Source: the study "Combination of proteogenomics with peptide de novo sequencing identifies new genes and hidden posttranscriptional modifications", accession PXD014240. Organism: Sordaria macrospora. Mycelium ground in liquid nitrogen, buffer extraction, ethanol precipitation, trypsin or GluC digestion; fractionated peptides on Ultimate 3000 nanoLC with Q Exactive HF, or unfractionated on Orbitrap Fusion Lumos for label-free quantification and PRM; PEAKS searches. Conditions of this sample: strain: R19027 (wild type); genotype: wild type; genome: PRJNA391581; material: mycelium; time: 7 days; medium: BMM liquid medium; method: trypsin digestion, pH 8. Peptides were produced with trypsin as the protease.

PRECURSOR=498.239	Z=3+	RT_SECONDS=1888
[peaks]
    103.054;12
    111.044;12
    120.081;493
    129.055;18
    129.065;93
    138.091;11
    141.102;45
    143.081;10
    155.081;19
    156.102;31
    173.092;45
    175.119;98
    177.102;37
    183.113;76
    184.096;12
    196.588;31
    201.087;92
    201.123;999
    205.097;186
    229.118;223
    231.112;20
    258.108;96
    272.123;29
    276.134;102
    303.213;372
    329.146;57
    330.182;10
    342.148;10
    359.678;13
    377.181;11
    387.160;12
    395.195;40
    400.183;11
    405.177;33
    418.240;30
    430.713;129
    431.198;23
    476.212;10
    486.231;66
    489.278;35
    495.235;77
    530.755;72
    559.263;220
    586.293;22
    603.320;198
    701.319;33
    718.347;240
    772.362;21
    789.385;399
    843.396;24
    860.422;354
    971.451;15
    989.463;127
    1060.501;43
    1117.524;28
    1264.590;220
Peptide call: DLFGAEAADNADKR
ID confidence: almost certain
Chemical formula: C62H97N19O24 | Calculated monoisotopic mass: 1491.6954 Da | Matched intensity: 93% | From protein: Uncharacterized protein (SMACR_04566, A0A8S9A3H8) | Neutral mass: 1491.695 Da | Residues the ladder does not order: D1-L2
Peak identities: 175.119 (y1+), 303.213 (y2+), 418.240 (y3+), 489.278 (y4+), 603.320 (y5+), 718.347 (y6+), 359.678 (y6++), 789.385 (y7+), 395.195 (y7++), 860.422 (y8+), 430.713 (y8++), 989.463 (y9+), 495.235 (y9++), 1060.501 (y10+), 530.755 (y10++), 1117.524 (y11+), 559.263 (y11++), 1264.590 (y12+), 229.118 (b2+), 586.293 (y5-NH3+), 701.319 (y6-NH3+), 772.362 (y7-NH3+), 843.396 (y8-NH3+), 971.451 (y9-H2O+), 486.231 (b5-H2O+), 201.123 (a2+), 129.065 (int. GA), 143.081 (int. AA), 173.092 (int. AE-CO), 177.102 (int. FG-CO), 201.087 (int. AE), 205.097 (int. FG), 258.108 (int. GAE), 272.123 (int. AEA), 276.134 (int. FGA), 329.146 (int. GAEA), 405.177 (int. FGAE), 120.081 (immonium F)